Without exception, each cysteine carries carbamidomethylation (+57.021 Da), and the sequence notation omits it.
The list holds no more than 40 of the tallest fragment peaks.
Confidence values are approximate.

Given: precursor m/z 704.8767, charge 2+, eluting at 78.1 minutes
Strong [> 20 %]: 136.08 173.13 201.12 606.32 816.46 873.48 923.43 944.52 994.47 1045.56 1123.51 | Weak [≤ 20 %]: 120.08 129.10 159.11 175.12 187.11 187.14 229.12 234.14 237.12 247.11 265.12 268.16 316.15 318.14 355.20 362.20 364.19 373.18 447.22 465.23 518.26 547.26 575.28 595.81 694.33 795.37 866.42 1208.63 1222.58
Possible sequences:
* SLYTAGPLPFQSK 0.99
PTMs: none
Calculated monoisotopic mass: 1407.7398 Da
Precursor mass error: -0.7 ppm
Explained intensity: 72%
Bonds covered: 8 of 12
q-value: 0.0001
Measured neutral mass: 1407.739 Da
Ion assignments: 234.14 is y2, 362.20 is y3, 606.32 is y5, 816.46 is y7, 873.48 is y8, 944.52 is y9, 1045.56 is y10, 1208.63 is y11, 201.12 is b2, 364.19 is b3, 465.23 is b4, 129.10 is y1-H2O, 595.81 is y11-H2O++, 447.22 is b4-H2O, 518.26 is b5-H2O, 575.28 is b6-H2O, 173.13 is a2, 237.12 is int YT-CO, 247.11 is int YT-H2O, 265.12 is int YT, 268.16 is int GPL, 373.18 is int PFQ, 120.08 is imm F, 136.08 is imm Y
Likely interfering peptide: VSVEAGATFGWER (2+), giving 175.12 is y1, 187.11 is b2, 547.26 is y4, 694.33 is y5, 795.37 is y6, 866.42 is y7, 923.43 is y8, 994.47 is y9, 1123.51 is y10, 1222.58 is y11

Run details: The sample was prepared from Marchantia polymorpha. Experimental condition: run type: fraction series; material: thallus with rhizoids; pooled conditions: Tak-1, Tak-2, Mpfer-1, Mpmri-1; extract: strong cation exchange fractionation; fraction: SCX fraction 7. Digestion: trypsin. The instrument in this experiment was Q Exactive Plus; ions were fragmented by HCD.